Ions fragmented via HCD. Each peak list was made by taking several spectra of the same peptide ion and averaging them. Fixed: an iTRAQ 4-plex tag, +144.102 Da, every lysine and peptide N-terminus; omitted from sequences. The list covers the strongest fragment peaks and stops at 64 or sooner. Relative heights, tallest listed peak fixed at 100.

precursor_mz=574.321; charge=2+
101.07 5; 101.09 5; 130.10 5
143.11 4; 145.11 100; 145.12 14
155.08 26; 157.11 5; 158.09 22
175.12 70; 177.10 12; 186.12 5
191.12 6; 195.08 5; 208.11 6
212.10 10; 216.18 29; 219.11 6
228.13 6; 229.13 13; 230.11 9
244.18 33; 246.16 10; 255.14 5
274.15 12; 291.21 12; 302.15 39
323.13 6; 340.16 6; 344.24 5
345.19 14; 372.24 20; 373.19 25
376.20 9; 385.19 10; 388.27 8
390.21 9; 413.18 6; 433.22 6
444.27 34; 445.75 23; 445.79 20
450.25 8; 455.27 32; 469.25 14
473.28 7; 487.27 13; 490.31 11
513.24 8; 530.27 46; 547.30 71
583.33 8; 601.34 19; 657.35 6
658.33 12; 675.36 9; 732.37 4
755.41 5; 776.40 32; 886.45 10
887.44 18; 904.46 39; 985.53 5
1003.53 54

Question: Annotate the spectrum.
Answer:
  101.07 Q immonium
  145.11 cleaved tag
  155.08 int(PG)
  157.11 y(1)-H2O+
  158.09 y(1)-NH3+
  175.12 y(1)+
  191.12 int(FA-CO)
  212.10 int(QT-H2O)
  216.18 a(1)+
  219.11 int(FA)
  229.13 y(2)-NH3+
  230.11 int(QT)
  244.18 b(1)+
  246.16 y(2)+
  274.15 y(5)++
  302.15 int(PGF)
  344.24 a(2)+
  372.24 b(2)+
  373.19 int(PGFA)
  376.20 y(3)-NH3+
  433.22 y(4)-NH3+
  450.25 y(4)+
  455.27 b(3)-H2O+
  473.28 b(3)+
  530.27 y(5)-NH3+
  547.30 y(5)+
  583.33 b(4)-H2O+
  601.34 b(4)+
  658.33 y(6)-NH3+
  675.36 y(6)+
  755.41 b(6)+
  776.40 y(7)+
  886.45 y(8)-H2O+
  887.44 y(8)-NH3+
  904.46 y(8)+

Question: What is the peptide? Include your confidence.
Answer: VQTQPGFAR
Confidence: 99%
Alternative assignments: none

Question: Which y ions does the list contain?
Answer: y1, y2, y4, y5, y6, y7 and y8.

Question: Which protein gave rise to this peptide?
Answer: Mitochondrial phosphate carrier protein 2, mitochondrial (MPT2, Q9M2Z8), residues 192 to 200; it is shared, with other genes numbering 1.

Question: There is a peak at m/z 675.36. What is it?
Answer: The ion y(6)+ accounts for m/z 675.36: the last 6 residues (QPGFAR), charge 1+.

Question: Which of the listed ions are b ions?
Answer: b1, b2, b3, b4 and b6.